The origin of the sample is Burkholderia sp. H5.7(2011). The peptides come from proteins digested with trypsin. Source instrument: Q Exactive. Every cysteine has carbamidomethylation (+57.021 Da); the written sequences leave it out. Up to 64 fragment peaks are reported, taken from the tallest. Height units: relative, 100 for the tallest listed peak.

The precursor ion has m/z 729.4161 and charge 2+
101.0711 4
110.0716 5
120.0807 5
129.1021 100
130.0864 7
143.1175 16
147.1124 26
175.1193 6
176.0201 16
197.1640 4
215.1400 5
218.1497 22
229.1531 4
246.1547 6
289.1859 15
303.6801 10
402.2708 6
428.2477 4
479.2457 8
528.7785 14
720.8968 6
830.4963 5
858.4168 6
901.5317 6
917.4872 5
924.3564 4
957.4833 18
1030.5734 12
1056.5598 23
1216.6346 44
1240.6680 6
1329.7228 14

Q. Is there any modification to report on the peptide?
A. No, none to report.

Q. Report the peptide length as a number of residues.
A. 14 amino acid residues.

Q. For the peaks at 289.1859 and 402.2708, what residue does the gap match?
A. The spacing of 113.0849 matches leucine or isoleucine (L/I), whose residue mass is 113.0841.

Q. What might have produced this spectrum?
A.
- KIGEEATEVVLAAK 0.99

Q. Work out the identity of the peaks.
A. 129.1021 y1-H2O, 1216.6346 y12, 147.1124 y1, 1056.5598 b10, 218.1497 y2, 957.4833 b9, 289.1859 y3, 1329.7228 y13, 528.7785 b10++, 1030.5734 y10, 479.2457 b9++, 130.0864 y1-NH3, 1240.6680 b12, 402.2708 y4, 858.4168 b8, 901.5317 y9, 720.8968 precursor-NH3++, 830.4963 y8, 428.2477 b4